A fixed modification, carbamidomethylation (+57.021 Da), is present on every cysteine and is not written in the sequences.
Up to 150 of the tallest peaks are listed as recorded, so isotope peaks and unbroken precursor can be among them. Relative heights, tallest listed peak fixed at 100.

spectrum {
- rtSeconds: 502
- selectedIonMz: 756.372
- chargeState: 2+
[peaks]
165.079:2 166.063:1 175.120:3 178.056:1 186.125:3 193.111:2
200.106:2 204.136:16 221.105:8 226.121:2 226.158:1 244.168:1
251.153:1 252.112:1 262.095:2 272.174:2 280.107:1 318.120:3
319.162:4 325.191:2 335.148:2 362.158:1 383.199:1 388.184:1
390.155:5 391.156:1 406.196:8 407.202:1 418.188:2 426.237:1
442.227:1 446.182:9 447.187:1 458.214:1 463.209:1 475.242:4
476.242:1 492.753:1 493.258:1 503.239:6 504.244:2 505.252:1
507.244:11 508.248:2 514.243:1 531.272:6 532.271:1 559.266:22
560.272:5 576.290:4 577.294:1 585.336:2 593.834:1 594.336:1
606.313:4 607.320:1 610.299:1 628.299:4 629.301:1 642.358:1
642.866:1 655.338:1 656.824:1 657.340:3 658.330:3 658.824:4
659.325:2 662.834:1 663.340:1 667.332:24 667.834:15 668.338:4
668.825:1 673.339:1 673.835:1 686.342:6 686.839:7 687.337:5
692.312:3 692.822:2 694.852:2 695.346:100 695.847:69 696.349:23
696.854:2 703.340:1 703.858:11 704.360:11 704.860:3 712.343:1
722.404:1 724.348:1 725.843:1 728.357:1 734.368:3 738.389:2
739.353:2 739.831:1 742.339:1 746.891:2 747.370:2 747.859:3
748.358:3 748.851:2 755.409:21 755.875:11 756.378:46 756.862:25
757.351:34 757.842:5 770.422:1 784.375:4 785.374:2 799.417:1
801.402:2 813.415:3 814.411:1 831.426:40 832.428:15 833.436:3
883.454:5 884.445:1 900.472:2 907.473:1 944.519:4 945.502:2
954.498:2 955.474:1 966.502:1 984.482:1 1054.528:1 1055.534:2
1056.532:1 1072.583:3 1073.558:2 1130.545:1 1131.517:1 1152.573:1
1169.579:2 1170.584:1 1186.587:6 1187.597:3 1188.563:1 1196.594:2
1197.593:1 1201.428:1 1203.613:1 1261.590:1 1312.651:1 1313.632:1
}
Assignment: unidentified
Precursor neutral mass: 1510.729 Da

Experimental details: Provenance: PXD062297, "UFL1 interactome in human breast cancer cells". Taxon: Homo sapiens. The sample: strain: MDA-MB-231; material: cells; genotype: stable expression of Flag-UFL1; treatment: MG132; anti-Flag pull-down of Flag-UFL1; time: 6 h MG132; extract: anti-Flag immunoprecipitate, in-gel tryptic digest. enzyme=trypsin. How were the spectra acquired? On Q Exactive, using HCD.